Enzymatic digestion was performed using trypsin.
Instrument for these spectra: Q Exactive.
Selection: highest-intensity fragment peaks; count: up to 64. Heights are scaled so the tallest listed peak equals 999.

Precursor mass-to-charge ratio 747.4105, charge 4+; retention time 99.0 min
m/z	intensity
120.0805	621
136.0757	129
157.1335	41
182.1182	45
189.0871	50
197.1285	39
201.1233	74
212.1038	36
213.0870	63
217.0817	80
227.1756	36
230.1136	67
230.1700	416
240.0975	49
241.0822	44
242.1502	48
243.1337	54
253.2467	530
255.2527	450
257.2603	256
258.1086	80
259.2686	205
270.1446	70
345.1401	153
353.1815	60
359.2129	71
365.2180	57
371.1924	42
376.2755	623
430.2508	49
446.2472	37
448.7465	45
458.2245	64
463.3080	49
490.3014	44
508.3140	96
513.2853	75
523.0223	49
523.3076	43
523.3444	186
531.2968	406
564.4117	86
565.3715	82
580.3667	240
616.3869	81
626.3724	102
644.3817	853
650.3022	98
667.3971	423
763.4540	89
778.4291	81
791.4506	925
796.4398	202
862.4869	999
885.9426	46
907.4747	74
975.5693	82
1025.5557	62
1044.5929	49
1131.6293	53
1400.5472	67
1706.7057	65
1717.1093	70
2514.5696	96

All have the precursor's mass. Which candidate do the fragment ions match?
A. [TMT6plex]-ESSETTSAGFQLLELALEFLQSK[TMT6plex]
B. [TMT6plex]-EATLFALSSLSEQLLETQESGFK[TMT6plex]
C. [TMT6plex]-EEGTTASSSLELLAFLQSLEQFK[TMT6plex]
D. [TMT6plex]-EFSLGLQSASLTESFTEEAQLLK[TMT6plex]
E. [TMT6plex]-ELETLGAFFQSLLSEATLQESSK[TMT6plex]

B

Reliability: 99%
Matched peaks:
120.0805	F immonium
189.0871	int(SE-CO)
201.1233	int(LS)
212.1038	int(TQ-H2O)
217.0817	int(SE)
227.1756	int(LL)
230.1136	int(TQ)
230.1700	cleaved tag
240.0975	int(EQ-H2O)
242.1502	int(QL)
243.1337	int(LE)
258.1086	int(EQ)
345.1401	int(SEQ)
353.1815	int(EQL-H2O)
359.2129	b1+
371.1924	int(EQL)
376.2755	y1+
430.2508	b2+
458.2245	int(LSEQ)
523.3444	y2+
531.2968	b3+
580.3667	y3+
616.3869	a4+
626.3724	b4-H2O+
644.3817	b4+
667.3971	y4+
763.4540	a5+
778.4291	y5-H2O+
791.4506	b5+
796.4398	y5+
862.4869	b6+
907.4747	y6-NH3+
975.5693	b7+
1025.5557	y7+
1044.5929	b8-H2O+
1131.6293	b9-H2O+